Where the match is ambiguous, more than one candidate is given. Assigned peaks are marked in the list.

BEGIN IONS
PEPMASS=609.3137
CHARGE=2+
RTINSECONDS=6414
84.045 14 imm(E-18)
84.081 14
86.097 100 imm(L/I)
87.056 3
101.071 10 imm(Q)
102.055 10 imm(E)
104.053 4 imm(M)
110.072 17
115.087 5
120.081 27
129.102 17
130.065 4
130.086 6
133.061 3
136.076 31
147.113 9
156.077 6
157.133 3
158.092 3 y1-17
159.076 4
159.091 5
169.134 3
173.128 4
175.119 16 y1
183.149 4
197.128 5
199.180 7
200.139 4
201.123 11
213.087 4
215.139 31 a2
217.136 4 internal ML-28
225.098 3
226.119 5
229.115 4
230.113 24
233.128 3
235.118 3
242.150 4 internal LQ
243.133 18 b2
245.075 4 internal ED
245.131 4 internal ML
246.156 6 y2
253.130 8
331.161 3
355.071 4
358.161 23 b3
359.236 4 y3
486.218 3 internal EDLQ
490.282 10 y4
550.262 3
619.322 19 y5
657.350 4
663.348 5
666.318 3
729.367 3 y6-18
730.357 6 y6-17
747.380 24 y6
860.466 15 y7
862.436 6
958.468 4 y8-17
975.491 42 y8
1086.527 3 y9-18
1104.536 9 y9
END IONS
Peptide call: LEDLQEMLAR
P(correct): 99%
Lower-ranked matches: none found
PTMs: none
Theoretical neutral mass: 1216.6122 Da
Error: +0.6 ppm
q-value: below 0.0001
Observed mass: 1216.613 Da
Order taken from the database: none

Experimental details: Material from Mus musculus was analysed. Sample details: material: whole brain; genotype: microglia-specific Grb2 knockout (Cx3cr1-Cre Grb2 fl/fl); health: hydrocephalus. Proteolysis: trypsin. Data were collected with HCD fragmentation on Q Exactive Plus.